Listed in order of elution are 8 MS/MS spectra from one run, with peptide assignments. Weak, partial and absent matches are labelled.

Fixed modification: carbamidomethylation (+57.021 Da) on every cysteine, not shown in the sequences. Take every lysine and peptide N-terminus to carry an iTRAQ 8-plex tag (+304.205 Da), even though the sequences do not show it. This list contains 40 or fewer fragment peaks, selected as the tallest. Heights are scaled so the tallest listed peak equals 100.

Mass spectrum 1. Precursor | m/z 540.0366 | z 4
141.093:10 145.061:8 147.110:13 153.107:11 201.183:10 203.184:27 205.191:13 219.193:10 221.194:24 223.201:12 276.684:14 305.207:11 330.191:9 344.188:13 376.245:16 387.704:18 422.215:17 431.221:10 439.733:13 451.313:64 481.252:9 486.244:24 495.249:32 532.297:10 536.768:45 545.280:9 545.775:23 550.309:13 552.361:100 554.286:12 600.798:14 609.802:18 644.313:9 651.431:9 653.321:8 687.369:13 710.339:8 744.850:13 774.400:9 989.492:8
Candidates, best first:
* ASSHSSQTQSGGSVTK [99%]
Modifications: only the fixed ones
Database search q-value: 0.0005
Ion assignments: 451.313 y1; 552.361 y2; 276.684 y2(2+); 651.431 y3; 376.245 b1; 550.309 b3; 687.369 b4; 344.188 b4(2+); 774.400 b5; 387.704 b5(2+); 431.221 b6(2+); 989.492 b7; 495.249 b7(2+); 545.775 b8(2+); 609.802 b9(2+); 653.321 b10(2+); 710.339 b12(2+); 532.297 b3-H2O; 422.215 b6-H2O(2+); 486.244 b7-H2O(2+); 536.768 b8-H2O(2+); 600.798 b9-H2O(2+); 644.313 b10-H2O(2+); 744.850 b13-H2O(2+); 145.061 int. SG

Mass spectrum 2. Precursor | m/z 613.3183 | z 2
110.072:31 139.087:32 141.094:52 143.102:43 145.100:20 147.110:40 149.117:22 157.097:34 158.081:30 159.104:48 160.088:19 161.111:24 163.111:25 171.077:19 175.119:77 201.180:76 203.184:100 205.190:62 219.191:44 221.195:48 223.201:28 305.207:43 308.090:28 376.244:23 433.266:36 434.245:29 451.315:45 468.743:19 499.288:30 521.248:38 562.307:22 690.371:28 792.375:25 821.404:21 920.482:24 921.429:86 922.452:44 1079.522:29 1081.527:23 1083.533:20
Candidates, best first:
* EQQMVMR [90%]
Modifications: only the fixed ones
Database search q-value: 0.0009
Ion assignments: 175.119 y1; 792.375 y6; 434.245 b1; 562.307 b2; 690.371 b3; 821.404 b4; 920.482 b5

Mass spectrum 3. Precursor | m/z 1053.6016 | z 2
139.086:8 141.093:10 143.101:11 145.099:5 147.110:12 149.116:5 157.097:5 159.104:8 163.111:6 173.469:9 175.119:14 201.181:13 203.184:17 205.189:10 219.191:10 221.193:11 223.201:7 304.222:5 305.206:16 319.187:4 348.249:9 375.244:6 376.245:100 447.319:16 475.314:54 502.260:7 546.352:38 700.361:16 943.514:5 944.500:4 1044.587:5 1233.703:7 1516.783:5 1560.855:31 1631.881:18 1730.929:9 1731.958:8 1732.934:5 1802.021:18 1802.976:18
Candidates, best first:
* AVAPTETKPTPTER [99%]
Modifications: only the fixed ones
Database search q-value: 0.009
Ion assignments: 175.119 y1; 502.260 y4; 700.361 y6; 1233.703 y8; 1560.855 y11; 1631.881 y12; 1730.929 y13; 376.245 b1; 475.314 b2; 546.352 b3; 348.249 a1; 447.319 a2; 1044.587 parent-H2O(2+)

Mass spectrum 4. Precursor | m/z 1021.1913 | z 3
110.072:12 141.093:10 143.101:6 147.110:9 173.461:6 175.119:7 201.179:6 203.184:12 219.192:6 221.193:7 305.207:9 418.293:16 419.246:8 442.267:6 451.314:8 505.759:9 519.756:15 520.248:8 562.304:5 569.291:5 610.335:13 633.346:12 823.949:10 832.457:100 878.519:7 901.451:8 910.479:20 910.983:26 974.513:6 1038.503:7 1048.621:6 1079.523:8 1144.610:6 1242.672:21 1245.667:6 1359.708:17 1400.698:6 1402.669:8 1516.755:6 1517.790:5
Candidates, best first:
* HIDCAHVYQNENEVGLGLQEK [90%]
Modifications: only the fixed ones
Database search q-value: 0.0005
Ion assignments: 451.314 y1; 878.519 y5; 1048.621 y7; 442.267 b1; 901.451 b5; 1038.503 b6; 519.756 b6(2+); 569.291 b7(2+); 110.072 immonium H

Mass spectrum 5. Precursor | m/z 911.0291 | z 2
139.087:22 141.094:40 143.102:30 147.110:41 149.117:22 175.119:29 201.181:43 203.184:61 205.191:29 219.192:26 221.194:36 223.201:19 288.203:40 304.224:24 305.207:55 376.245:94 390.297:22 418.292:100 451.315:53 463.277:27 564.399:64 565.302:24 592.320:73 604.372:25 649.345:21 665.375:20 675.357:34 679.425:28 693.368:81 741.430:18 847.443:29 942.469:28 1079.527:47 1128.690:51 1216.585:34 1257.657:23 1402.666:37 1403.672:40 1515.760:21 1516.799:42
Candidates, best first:
* ASETPGPVVDLK [99%]
Modifications: only the fixed ones
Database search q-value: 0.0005
Ion assignments: 451.315 y1; 564.399 y2; 679.425 y3; 1128.690 y8; 376.245 b1; 463.277 b2; 592.320 b3; 693.368 b4; 847.443 b6; 1257.657 b10; 675.357 b4-H2O; 665.375 a4

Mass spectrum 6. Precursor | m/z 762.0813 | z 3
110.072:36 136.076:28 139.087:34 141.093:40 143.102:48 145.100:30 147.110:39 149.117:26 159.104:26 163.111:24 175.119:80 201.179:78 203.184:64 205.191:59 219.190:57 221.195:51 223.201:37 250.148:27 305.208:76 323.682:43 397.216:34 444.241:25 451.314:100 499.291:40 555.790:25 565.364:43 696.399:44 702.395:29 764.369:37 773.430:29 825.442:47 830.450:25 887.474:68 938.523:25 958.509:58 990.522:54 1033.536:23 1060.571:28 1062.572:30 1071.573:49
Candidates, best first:
* SQEDLKEQLAMVER [60%]
Ion assignments: 175.119 y1; 764.369 b4

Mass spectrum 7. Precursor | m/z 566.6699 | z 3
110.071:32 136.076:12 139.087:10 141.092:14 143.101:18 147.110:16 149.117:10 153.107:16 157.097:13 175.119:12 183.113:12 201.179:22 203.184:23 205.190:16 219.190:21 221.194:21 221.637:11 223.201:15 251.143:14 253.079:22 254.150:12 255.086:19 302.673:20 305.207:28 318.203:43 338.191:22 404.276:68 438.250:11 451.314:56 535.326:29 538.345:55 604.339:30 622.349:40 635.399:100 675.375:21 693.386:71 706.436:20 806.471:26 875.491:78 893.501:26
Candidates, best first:
* VMSALSVAPSK [99%]
Modifications: only the fixed ones
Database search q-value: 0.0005
Ion assignments: 451.314 y1; 538.345 y2; 635.399 y3; 318.203 y3(2+); 706.436 y4; 404.276 b1; 622.349 b3; 693.386 b4; 806.471 b5; 893.501 b6; 604.339 b3-H2O; 675.375 b4-H2O; 875.491 b6-H2O

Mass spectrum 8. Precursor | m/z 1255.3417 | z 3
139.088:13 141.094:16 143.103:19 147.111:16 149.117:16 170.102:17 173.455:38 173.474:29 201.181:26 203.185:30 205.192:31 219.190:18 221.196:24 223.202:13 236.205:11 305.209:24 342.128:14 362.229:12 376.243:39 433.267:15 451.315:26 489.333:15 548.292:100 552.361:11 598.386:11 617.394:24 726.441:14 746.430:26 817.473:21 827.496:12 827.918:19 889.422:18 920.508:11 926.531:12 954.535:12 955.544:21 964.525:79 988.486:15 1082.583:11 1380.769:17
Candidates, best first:
* ALQEAHQQTLDDLQAEEDKVNTLNK [90%]
Modifications: only the fixed ones
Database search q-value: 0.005
Ion assignments: 451.315 y1; 376.243 b1; 489.333 b2; 617.394 b3; 746.430 b4; 817.473 b5; 954.535 b6; 1082.583 b7; 827.918 b12(2+); 926.531 y11-NH3(2+)

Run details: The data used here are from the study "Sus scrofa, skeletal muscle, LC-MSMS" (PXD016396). The sample was taken from Sus scrofa domesticus. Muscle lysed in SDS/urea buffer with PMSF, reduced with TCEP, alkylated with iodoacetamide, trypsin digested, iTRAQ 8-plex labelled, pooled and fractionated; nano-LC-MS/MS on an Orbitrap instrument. Conditions of this sample: run type: fraction series; strain: Duroc x Landrace x Large White crossbred; material: longissimus dorsi skeletal muscle; multiplexed diets: control (1.31% lysine), lysine deficiency (0.83% lysine), lysine rescue, pooled reference; fraction: 10. Proteolysis: trypsin. Measured on Orbitrap Fusion (HCD).